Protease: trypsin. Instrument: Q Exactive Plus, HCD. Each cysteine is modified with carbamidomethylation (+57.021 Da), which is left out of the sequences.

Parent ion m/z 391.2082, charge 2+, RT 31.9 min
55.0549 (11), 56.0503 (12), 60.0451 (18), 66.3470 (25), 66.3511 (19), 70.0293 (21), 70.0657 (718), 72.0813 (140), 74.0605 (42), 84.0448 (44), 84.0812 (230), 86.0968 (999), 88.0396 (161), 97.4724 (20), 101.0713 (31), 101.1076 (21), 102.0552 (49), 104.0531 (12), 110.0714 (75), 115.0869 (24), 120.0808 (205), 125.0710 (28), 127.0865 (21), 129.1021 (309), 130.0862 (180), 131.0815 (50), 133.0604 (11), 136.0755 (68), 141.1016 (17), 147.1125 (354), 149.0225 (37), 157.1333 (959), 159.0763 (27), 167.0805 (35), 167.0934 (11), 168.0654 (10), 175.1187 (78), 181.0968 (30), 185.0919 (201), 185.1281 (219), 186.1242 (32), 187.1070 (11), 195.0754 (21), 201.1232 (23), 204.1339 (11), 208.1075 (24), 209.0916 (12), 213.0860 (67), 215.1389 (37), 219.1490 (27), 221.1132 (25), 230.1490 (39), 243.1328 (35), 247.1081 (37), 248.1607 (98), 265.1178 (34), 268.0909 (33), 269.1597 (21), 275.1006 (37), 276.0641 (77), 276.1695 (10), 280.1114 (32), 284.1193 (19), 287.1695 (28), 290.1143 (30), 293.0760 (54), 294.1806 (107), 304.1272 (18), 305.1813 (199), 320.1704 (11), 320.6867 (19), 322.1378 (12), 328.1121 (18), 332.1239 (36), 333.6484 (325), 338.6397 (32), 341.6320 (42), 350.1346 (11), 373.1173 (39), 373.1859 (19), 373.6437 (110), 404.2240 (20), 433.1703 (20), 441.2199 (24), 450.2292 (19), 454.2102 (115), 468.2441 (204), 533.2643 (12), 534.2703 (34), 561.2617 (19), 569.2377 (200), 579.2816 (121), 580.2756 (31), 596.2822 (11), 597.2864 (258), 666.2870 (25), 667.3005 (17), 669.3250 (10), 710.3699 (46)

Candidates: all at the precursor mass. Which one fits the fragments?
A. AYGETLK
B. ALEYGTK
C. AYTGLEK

Candidate B, ALEYGTK.

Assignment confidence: 0.99
Peak annotations:
74.0605,imm T
84.0448,imm E-H2O
84.0812,imm K-NH3
86.0968,imm L/I
101.1076,imm K
102.0552,imm E
129.1021,y1-H2O
130.0862,y1-NH3
131.0815,int(GT-CO)
136.0755,imm Y
147.1125,y1
157.1333,a2
159.0763,int(GT)
185.1281,b2
215.1389,int(LE-CO)
230.1490,y2-H2O
243.1328,int(LE)
248.1607,y2
287.1695,y3-H2O
304.1272,int(YGT-H2O)
305.1813,y3
322.1378,int(YGT)
332.1239,int(EYG-H2O)
350.1346,int(EYG)
450.2292,y4-H2O
468.2441,y4
579.2816,y5-H2O
597.2864,y5
710.3699,y6